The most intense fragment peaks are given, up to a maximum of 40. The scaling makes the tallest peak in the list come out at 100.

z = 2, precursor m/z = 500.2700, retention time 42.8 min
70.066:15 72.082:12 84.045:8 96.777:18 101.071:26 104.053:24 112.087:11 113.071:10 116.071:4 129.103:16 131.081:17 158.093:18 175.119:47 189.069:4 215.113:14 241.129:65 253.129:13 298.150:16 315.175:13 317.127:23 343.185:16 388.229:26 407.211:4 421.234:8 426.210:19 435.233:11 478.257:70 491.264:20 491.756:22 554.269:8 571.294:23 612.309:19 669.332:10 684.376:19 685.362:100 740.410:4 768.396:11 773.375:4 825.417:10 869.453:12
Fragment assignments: 685.362 [y7], 175.119 [y1], 388.229 [y4], 491.756 [precursor-NH3^2], 491.264 [precursor-H2O^2], 612.309 [b5], 158.093 [y1-NH3], 131.081 [a1], 343.185 [y7^2], 298.150 [b2-NH3], 70.066 [imm P], 215.113 [y2-NH3], 315.175 [b2], 72.082 [imm V], 112.087 [imm R-NH3], 768.396 [b7], 669.332 [b6], 825.417 [b8], 84.045 [imm E-H2O], 421.234 [y8^2]
Candidate peptides:
#1 (cam)-TRPAEGVGR: 85%
#2 none of these: 15%
Error: -0.3 ppm; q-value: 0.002; Neutral mass: 998.525 Da

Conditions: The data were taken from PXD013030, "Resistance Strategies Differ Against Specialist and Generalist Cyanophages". Conditions of this sample: organism: Synechococcus; treatment: cyanophage infection. Protease for the digest: trypsin. Note that the data were acquired on Q Exactive with HCD fragmentation.